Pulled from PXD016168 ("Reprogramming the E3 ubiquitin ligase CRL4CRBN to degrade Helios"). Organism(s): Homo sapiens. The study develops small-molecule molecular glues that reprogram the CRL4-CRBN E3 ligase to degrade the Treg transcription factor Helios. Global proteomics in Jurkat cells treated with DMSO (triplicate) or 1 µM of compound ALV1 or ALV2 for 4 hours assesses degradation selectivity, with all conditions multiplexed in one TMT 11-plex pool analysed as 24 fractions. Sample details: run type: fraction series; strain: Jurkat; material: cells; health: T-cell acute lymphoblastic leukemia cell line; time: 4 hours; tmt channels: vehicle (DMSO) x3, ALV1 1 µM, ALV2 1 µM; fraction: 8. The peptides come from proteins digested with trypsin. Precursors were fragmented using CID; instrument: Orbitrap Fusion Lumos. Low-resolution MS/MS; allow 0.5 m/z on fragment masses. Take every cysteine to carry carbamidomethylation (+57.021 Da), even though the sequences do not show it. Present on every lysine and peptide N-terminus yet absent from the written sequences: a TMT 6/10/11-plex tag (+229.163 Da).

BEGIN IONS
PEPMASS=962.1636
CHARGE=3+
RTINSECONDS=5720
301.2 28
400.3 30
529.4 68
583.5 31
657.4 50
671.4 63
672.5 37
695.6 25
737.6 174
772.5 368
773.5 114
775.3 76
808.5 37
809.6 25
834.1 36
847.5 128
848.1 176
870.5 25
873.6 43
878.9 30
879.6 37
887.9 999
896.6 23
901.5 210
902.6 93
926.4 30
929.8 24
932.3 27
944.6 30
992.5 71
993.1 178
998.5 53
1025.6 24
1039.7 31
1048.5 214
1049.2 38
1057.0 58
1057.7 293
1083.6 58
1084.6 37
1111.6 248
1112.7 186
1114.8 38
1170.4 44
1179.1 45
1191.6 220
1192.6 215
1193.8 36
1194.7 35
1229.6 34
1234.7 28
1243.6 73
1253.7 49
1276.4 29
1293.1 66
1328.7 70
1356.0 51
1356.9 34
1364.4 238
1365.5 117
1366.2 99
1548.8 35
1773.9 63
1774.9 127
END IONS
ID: AVEQDEPIPQKPQSAFYYCR (very strong)
Mods: only the fixed ones | Formula: C124[13C]8H200N30[15N]2O38S | Precursor mass error: +2.0 ppm | Matched intensity: 53% | Bonds covered: 12 of 19 | Residues whose order the peaks leave open: P9-Q10, P12-A15, F16-C19
What each peak is: 887.9 is y12^2 | 772.5 is b5 | 1111.6 is b8 | 1191.6 is y9 | 1048.5 is y15-H2O^2 or y15-NH3^2 | 901.5 is b6 | 737.6 is y16-H2O^3 | 847.5 is b11^2 | 773.5 is b5 iso1 | 902.6 is b6 iso1 | 992.5 is y14^2 | 529.4 is b3 | 1773.9 is y12 | 1083.6 is a8 | 998.5 is b7 | 1356.0 is b19^2 | 657.4 is b4 | 1114.8 is y16^2 | 808.5 is y5 | 1548.8 is y10 | 400.3 is b2 | 301.2 is b1